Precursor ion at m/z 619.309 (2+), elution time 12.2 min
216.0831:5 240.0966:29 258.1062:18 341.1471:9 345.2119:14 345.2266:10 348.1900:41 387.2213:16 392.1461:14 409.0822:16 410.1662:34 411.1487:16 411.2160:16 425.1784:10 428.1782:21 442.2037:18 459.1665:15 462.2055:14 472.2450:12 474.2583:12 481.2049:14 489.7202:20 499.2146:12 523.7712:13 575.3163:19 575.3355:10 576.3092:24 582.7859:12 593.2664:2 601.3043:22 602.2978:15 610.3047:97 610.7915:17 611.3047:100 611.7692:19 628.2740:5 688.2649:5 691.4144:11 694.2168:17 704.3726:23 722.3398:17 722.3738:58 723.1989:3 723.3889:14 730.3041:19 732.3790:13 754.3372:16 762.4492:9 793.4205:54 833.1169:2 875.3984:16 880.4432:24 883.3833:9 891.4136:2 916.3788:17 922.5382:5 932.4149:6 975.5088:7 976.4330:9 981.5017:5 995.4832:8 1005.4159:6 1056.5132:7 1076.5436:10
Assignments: 610.3047 -> p-H2O++, 722.3738 -> y6, 793.4205 -> y7, 240.0966 -> b2-NH3, 880.4432 -> y8, 704.3726 -> y6-H2O, 428.1782 -> b4-NH3, 575.3163 -> y5, 610.7915 -> p-NH3++, 875.3984 -> b8-H2O, 474.2583 -> y4, 499.2146 -> b5-NH3, 345.2266 -> y3, 341.1471 -> b3-NH3, 932.4149 -> b9-H2O, 981.5017 -> y9
Top candidate: QQTSAFTEGIR (firm, 99%)
Chemical formula: C52H84N16O19
Monoisotopic mass: 1236.6099 Da
Share of listed intensity explained: 37%
Bond coverage: 7 of 10
Source protein: BEM1-interacting protein 1 (BOI1, P38041)
Protein positions: 756-766
Observed mass: 1236.603 Da
Stretches of unproven order: G9-R11

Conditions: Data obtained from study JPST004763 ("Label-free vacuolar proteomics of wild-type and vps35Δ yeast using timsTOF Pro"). This sample is of Saccharomyces cerevisiae origin. The sample: strain: BY4741; material: isolated vacuoles; genotype: vps35 deletion; time: stationary phase. The digestion used trypsin. Source instrument: timsTOF Pro.